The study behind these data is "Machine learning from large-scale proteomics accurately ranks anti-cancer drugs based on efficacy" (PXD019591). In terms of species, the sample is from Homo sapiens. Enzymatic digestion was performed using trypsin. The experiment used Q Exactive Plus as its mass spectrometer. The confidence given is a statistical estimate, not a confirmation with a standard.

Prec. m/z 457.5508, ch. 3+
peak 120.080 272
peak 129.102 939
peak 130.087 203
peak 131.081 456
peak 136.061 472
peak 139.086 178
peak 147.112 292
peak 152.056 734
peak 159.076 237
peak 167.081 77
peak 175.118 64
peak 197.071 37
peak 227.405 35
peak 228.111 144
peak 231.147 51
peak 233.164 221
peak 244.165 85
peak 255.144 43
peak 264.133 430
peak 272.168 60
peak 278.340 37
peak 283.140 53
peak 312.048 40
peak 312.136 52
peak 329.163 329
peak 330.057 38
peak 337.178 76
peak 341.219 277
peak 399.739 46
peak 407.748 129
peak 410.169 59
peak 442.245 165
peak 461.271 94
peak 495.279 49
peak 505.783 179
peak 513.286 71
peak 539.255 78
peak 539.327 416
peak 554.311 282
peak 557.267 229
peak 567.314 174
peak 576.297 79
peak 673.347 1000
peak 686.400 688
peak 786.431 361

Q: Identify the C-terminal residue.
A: Lysine (K)

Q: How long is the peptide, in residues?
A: The peptide is 12 residues long.

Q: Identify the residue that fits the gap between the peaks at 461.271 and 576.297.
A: For a gap of 115.026, the match is aspartate (D), with residue mass 115.027.

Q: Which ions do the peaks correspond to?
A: y1-H2O (129.10) | y1-NH3 (130.09) | a2 (131.08) | y1 (147.11) | b2 (159.08) | y6++ (337.18) | y4 (461.27) | y5 (576.30) | y6 (673.35) | y7 (786.43)

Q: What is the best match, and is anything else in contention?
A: SAS[+79.9663]MKLPDNTVK, 0.90 or S[+79.9663]ASMKLPDNTVK, 0.05
Same sequence; the site is what is uncertain.

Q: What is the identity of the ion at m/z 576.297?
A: At m/z 576.297 the ion is y5, which denotes the last 5 residues (DNTVK), charge 1+.